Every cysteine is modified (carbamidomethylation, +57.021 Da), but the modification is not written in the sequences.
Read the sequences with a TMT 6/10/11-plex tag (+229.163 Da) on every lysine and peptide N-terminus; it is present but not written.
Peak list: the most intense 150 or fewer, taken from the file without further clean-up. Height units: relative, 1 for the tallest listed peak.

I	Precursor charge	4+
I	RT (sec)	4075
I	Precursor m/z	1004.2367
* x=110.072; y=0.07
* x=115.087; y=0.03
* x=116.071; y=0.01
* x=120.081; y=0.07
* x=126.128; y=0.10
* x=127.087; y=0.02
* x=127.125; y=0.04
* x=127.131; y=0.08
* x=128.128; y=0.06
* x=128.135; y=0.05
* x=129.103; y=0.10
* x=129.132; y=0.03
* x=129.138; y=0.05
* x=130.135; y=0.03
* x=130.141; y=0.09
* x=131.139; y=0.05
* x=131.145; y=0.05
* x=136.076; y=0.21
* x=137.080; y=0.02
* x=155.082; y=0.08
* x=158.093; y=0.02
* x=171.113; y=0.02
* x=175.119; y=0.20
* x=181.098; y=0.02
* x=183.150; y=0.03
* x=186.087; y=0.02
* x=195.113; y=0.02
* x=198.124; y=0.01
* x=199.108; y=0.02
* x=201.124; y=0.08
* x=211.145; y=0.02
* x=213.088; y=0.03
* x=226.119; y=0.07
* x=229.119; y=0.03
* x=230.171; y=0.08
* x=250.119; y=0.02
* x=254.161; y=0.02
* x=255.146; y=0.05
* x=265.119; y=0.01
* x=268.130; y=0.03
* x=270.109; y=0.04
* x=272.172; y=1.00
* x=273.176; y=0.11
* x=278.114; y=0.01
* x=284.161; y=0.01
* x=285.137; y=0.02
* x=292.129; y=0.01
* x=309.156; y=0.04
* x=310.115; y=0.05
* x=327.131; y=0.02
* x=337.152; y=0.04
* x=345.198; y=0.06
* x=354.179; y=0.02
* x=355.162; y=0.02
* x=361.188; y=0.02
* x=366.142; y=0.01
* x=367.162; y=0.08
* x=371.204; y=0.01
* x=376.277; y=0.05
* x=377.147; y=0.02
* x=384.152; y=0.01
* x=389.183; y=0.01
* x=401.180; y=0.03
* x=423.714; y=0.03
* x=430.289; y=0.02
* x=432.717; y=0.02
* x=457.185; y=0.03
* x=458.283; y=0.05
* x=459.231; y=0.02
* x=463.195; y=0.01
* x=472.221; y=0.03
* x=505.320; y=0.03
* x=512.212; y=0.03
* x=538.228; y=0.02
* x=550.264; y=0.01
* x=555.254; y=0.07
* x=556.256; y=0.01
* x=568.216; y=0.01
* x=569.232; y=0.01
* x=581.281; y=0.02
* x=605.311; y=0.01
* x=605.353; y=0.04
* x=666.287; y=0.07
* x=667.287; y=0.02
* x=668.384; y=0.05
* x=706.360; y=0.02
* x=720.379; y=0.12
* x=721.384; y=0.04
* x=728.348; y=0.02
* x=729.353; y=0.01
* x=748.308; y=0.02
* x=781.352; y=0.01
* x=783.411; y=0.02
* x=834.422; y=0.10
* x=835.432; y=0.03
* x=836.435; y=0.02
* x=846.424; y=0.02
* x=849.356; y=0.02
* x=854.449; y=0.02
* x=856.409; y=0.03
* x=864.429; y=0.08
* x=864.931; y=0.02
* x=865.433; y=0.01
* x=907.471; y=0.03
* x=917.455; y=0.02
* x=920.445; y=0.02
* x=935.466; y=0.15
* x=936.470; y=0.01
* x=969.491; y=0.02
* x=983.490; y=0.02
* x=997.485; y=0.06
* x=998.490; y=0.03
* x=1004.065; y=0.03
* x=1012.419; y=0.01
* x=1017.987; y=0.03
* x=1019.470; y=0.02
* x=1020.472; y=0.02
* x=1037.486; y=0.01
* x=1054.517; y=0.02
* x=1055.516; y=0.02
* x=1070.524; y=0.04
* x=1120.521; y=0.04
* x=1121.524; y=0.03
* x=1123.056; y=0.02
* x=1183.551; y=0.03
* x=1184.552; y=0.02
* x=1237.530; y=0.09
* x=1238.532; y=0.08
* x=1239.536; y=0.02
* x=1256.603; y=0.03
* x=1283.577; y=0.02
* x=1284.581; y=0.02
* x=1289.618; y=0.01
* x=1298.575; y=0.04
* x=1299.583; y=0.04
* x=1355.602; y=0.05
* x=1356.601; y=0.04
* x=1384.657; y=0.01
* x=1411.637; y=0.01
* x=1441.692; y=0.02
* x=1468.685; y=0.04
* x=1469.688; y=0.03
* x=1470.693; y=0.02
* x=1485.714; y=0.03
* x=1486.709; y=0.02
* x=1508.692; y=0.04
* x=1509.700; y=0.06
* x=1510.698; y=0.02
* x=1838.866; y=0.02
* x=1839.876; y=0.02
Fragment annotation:
376.277 → y1
505.320 → y2
668.384 → y3
783.411 → y4
854.449 → y5
983.490 → y6
1070.524 → y7
1256.603 → y8
1384.657 → y9
1485.714 → y10
1017.987 → y15²⁺
1123.056 → y17²⁺
605.311 → b4
706.360 → b5
864.429 → b7
935.466 → b8
1468.685 → y10-NH3
846.424 → b7-H2O
917.455 → b8-H2O
1289.618 → b12-H2O
836.435 → a7
907.471 → a8
284.161 → internal PVS
550.264 → internal PVSHE
110.072 → imm(H)
136.076 → imm(Y)
230.171 → whole tag
126.128 → reporter ion
127.125 → reporter ion
127.131 → reporter ion
128.128 → reporter ion
128.135 → reporter ion
129.132 → reporter ion
129.138 → reporter ion
130.135 → reporter ion
130.141 → reporter ion
131.139 → reporter ion
131.145 → reporter ion
137.080 → imm(Y) M+1
865.433 → b7 M+1
936.470 → b8 M+1
1469.688 → y10-NH3 M+1
1470.693 → y10-NH3 M+2
1486.709 → y10 M+1
Likeliest peptide: SNSSTGTAPTSSYIGEPLPVSHETQWSEADYEK [0.90]
Modified residues: only the fixed ones; Formula: C169[13C]8H267N41[15N]2O63; Share of listed intensity explained: 29%; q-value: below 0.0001; Neutral mass: 4012.918 Da; Residues whose order the peaks leave open: S1-S4, G6-T7, P9-E16, P17-L18, P19-E23

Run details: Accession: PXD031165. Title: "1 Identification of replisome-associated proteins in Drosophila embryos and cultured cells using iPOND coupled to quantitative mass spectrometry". Species sampled: Drosophila melanogaster. Sample conditions: extract: iPOND streptavidin pull-down of EdU-labelled nascent chromatin; multiplexed conditions: EdU pulse and thymidine chase replicates. Proteins were digested with trypsin. The technique used to fragment the peptides was HCD.